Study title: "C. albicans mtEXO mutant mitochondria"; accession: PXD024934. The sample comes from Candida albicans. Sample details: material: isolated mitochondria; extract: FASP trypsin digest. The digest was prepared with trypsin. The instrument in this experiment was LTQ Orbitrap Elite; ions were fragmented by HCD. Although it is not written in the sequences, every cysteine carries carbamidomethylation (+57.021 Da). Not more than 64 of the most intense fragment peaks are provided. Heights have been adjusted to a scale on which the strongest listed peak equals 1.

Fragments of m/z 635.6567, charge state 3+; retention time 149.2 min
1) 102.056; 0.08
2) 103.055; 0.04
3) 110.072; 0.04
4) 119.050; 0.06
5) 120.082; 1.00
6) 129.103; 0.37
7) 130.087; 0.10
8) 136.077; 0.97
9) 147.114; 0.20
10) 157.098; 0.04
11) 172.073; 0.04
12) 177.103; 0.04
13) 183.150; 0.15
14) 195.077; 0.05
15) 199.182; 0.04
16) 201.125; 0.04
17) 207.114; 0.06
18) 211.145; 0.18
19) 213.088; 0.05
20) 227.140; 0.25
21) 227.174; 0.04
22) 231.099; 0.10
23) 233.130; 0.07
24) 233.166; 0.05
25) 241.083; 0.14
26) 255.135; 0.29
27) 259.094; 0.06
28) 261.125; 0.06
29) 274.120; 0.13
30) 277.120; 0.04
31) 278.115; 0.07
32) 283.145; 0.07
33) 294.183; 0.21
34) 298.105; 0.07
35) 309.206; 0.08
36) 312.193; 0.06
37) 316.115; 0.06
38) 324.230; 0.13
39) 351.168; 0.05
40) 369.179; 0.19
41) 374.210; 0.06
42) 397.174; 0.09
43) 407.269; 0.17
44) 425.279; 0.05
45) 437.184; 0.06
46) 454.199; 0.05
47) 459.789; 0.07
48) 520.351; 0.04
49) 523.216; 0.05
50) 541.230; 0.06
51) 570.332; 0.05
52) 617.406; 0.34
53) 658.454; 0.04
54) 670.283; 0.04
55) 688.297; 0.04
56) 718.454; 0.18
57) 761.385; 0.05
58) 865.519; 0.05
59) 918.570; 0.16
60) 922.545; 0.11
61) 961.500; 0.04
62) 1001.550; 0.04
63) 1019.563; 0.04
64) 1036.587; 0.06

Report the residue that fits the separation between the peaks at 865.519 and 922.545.
Delta = 57.026; match: glycine (G) (residue mass 57.021).

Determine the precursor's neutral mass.
The m/z less the proton mass (1.00728), all multiplied by 3, is 1903.948 Da.

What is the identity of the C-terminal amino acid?
Lysine (K).

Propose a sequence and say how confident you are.
EEGVGSFYNGFTPILFK
Match confidence: confident

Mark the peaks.
a1 102.06, imm. F 120.08, y1-H2O 129.10, y1-NH3 130.09, imm. Y 136.08, y1 147.11, internal GV 157.10, internal NG 172.07, internal PI-CO 183.15, internal PI 211.15, a2 231.10, b2-H2O 241.08, b2 259.09, internal YN 278.12, y2 294.18, b3-H2O 298.11, y5^2 309.21, internal TPI 312.19, b3 316.12, internal PIL 324.23, b4-H2O 397.17, y3 407.27, internal TPIL 425.28, b5-H2O 454.20, y4 520.35, b6-H2O 541.23, y5 617.41, b7-H2O 688.30, y6 718.45, y7 865.52, y8 922.55, y9-NH3 1019.56, y9 1036.59

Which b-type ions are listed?
b2 and b3.

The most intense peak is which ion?
m/z 120.082 is labelled imm. F, which refers to the immonium ion of phenylalanine.

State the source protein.
Mitochondrial thiamine pyrophosphate carrier 1 (MIR1, Q5AP79), residues 163 to 179.

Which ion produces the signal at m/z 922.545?
m/z 922.545 represents y8, namely the last 8 residues (GFTPILFK), charge 1+.